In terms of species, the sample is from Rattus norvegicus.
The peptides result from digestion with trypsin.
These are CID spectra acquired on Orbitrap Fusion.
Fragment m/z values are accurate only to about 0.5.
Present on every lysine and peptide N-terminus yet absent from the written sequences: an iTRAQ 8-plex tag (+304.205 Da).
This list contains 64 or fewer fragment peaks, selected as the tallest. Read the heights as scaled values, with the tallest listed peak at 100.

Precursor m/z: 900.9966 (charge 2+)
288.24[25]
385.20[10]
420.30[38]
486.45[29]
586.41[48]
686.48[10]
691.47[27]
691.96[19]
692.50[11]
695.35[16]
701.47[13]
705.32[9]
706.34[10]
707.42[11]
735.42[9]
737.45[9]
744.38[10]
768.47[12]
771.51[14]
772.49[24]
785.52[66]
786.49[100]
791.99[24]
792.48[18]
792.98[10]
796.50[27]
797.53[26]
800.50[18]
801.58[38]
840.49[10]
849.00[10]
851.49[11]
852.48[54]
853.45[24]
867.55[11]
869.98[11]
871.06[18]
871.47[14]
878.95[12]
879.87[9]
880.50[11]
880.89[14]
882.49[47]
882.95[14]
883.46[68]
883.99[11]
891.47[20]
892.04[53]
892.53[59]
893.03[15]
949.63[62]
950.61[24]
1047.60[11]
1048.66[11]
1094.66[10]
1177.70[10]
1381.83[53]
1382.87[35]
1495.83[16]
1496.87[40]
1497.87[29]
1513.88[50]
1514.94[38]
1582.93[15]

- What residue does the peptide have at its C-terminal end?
  Arginine [R].

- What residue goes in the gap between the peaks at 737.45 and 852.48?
  Peak-to-peak difference 115.03; matches aspartate (D), residue mass 115.03.

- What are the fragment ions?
  y2 +LR 288.24 | y5 +KND 949.63 | y7 +ID 1177.70 | y9 +GF 1381.83 | b1 +D 420.30 | b4 +GFI 737.45 | b5 +D 852.48 | b8 +KND 1513.88 | y3-H2O 385.20 | y6-NH3 1047.60 | b8-H2O 1495.83 | b8-NH3 1496.87 | prec-H2O^2 892.04 | b5 M+1 853.45 | y5 M+1 950.61 | y9 M+1 1382.87 | b8-NH3 M+1 1497.87 | b8 M+1 1514.94

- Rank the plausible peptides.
  * DGFIDKNDLR - probable, 95%

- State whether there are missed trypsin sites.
  1 missed, following K6.

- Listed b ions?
  b1, b4, b5 and b8.

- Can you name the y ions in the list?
  y2, y5, y7 and y9.

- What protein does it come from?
  Myosin regulatory light chain 2, ventricular/cardiac muscle isoform (Myl2, P08733), residues 41 to 50 (not unique: other genes encoding it, 1).